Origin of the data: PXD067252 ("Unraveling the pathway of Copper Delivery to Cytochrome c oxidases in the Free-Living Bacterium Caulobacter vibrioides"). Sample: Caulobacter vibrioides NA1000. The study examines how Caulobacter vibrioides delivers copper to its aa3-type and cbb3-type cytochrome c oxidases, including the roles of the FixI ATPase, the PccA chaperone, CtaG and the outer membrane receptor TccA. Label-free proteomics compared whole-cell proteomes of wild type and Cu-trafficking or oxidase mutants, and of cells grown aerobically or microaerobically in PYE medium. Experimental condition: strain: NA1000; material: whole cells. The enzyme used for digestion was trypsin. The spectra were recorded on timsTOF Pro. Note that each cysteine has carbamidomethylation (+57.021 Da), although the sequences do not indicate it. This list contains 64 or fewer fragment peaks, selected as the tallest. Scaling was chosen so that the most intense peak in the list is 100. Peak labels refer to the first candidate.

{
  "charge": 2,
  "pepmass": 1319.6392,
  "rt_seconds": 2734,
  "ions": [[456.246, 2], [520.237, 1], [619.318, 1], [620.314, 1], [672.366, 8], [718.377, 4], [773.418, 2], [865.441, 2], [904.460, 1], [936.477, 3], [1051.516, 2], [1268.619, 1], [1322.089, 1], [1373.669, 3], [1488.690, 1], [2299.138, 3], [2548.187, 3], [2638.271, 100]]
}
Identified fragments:
m/z 672.37: y6
m/z 773.42: y7 +T
m/z 904.46: y8 +M
m/z 1373.67: y13
m/z 1488.69: y14 +D
m/z 520.24: b5
m/z 619.32: b6 +V
m/z 718.38: b7 +V
m/z 865.44: b8 +F
m/z 936.48: b9 +A
m/z 1051.52: b10 +D
m/z 2638.27: parent
Best hit: YVGAEVVFADVDPDSGLMTPDTLAR
Confidence: 0.90
Modified residues: none
Calculated mass: 2637.2632 Da
Precursor error: +0.2 ppm
Matched intensity: 91%
Backbone bonds with an ion: 11 of 24
Source protein: WecE-family cell wall biogenesis enzyme (CCNA_00234, A0A0H3C5G4)
Residues: 93-117
Order not shown by the fragments: Y1-E5, P13-L17, P20-R25